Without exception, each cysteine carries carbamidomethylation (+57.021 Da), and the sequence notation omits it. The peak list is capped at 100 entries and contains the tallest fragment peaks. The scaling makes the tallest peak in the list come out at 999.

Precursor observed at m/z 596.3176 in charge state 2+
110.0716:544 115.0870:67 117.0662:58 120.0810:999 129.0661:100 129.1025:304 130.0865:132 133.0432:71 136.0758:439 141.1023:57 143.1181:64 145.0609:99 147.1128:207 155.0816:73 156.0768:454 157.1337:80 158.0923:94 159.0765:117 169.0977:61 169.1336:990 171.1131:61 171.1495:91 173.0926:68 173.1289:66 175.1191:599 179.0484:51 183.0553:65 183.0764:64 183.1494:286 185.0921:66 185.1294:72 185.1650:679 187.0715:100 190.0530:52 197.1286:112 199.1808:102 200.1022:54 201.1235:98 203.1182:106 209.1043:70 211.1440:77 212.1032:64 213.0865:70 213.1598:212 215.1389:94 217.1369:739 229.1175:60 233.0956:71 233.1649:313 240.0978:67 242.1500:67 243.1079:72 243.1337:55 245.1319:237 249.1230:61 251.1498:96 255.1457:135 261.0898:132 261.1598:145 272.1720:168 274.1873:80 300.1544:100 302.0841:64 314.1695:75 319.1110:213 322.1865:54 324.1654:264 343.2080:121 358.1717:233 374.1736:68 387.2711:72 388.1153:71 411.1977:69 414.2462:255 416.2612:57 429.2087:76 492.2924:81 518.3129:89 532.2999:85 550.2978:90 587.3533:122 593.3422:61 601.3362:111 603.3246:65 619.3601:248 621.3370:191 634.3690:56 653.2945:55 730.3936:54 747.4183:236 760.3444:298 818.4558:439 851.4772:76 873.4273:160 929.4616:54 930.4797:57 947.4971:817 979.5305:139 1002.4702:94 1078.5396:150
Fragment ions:
| m/z | ion |
|---|---|
| 175.1191 | y1 |
| 274.1873 | y2 |
| 387.2711 | y3 |
| 518.3129 | y4 |
| 619.3601 | y5 |
| 747.4183 | y6 |
| 818.4558 | y7 |
| 947.4971 | y8 |
| 1078.5396 | y9 |
| 245.1319 | b2 |
| 374.1736 | b3 |
| 158.0923 | y1-NH3 |
| 730.3936 | y6-NH3 |
| 930.4797 | y8-NH3 |
| 217.1369 | a2 |
First choice: LMEAQTMLVR (very strong, 99%)
Modifications: none | Elemental formula: C50H90N14O15S2 | Calculated mass: 1190.6152 Da | Mass error: +4.6 ppm | From protein: Uncharacterized protein LOC118278541 (LOC118278541, A0A9R0F1N6) | Residues whose order the peaks leave open: none

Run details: Organisms in this study: Spodoptera frugiperda and Trichoplusia ni. For digestion, trypsin was used. Fragment peaks have been charge-reduced to 1+ wherever their charge could be determined.